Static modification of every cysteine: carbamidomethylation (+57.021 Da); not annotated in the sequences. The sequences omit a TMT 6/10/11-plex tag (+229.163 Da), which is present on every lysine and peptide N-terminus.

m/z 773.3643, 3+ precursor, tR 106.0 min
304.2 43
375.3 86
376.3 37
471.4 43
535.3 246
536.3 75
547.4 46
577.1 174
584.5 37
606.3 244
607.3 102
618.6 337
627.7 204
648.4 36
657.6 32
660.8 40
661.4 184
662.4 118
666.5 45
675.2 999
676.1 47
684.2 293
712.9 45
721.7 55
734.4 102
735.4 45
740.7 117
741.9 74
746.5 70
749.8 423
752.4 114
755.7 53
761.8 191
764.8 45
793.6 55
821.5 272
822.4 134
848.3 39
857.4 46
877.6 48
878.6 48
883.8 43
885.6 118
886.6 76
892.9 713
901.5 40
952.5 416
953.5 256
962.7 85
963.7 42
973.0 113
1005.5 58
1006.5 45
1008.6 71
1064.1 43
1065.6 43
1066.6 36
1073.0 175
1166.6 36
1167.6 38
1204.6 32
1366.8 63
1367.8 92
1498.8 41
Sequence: AFVDSGAQM[+15.9949]TIMSQACAER [secure]
Theoretical neutral mass: 2317.0704 Da | Precursor mass error: +0.3 ppm | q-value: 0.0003 | Measured neutral mass: 2317.071 Da | Stretches of unproven order: A1-V3, D4-A7, E18-R19
Labelled peaks:
mz,ion
304.2,y2
375.3,y3
535.3,y4
536.3,y4 iso1
547.4,b3
577.1,b9++
606.3,y5
607.3,y5 iso1
618.6,b10-H2O++
627.7,b10++
648.4,y11-H2O++
657.6,y11++
675.2,b11-H2O++
684.2,b11++
734.4,y6
735.4,y6 iso1
740.7,b12-H2O++
749.8,b12++
821.5,y7
822.4,y7 iso1
877.6,b7
892.9,b15++
952.5,y8
953.5,y8 iso1
1005.5,b8
1006.5,b8 iso1
1065.6,y9
1066.6,y9 iso1
1166.6,y10
1366.8,b11

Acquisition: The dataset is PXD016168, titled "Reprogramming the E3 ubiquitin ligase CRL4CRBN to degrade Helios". In terms of species, the sample is from Homo sapiens. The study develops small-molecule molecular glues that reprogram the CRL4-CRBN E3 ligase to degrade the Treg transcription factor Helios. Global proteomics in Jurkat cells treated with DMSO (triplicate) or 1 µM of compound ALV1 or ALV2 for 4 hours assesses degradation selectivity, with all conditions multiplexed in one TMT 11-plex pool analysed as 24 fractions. The sample: run type: fraction series; strain: Jurkat; material: cells; health: T-cell acute lymphoblastic leukemia cell line; time: 4 hours; tmt channels: vehicle (DMSO) x3, ALV1 1 µM, ALV2 1 µM; fraction: 13. Digestion: trypsin. MS instrument: Orbitrap Fusion Lumos | fragmentation: CID. The fragment scans are low resolution (about ±0.5 m/z).